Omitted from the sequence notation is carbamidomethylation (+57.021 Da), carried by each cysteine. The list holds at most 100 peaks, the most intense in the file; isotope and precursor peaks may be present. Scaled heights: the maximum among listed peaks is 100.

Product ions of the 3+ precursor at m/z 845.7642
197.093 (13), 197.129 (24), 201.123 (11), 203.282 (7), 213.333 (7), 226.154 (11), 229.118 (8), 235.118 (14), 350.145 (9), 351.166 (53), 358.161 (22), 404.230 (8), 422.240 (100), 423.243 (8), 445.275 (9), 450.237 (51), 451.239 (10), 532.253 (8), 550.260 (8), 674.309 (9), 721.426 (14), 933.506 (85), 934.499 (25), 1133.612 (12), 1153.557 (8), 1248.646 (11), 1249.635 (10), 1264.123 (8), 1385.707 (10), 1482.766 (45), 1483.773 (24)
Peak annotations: -
Peptide: unassigned
Measured neutral mass: 2534.271 Da

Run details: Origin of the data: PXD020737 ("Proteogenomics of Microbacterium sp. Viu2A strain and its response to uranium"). Organism(s): Microbacterium sp. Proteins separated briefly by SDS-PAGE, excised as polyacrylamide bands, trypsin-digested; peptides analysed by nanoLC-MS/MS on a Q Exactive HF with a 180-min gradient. Protein cleavage by trypsin. Instrument used: Q Exactive HF.